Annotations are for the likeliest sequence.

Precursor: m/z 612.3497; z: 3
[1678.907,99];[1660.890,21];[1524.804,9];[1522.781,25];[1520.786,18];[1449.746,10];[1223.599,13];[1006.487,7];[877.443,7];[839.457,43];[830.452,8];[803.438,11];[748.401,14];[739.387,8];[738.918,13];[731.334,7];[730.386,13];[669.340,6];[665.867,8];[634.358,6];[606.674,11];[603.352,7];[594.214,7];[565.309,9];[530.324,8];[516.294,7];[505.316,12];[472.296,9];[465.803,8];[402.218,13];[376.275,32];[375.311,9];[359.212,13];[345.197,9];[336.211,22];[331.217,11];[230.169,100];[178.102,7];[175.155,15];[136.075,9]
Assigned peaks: 230.169: whole tag | 331.217: a1 | 359.212: b1 | 376.275: y1 | 472.296: b2 | 505.316: y2 | 606.674: precursor-NH3(3+) | 634.358: y3 | 665.867: b7(2+) | 730.386: b8(2+) | 738.918: y8(2+) | 748.401: y4 | 877.443: y5 | 1006.487: y6
Call: [TMT6plex]-ELK[TMT6plex]EENEEK[TMT6plex] (confidence 0.99)
Modified residues: a TMT 6/10/11-plex tag on the N-terminus, a TMT 6/10/11-plex tag on K3 and a TMT 6/10/11-plex tag on K9 | Calculated monoisotopic mass: 1834.0292 Da | Protein match: Rho-associated protein kinase 2 (Rock2, P70336) | Residues: 882-890 | Precursor neutral mass: 1834.027 Da | Order not fixed by the main ion series: none

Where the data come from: This one is from Mus musculus. The sample: strain: C57BL/6J; genotype: wild type. The digest was prepared with trypsin. Instrument used: Orbitrap Fusion Lumos.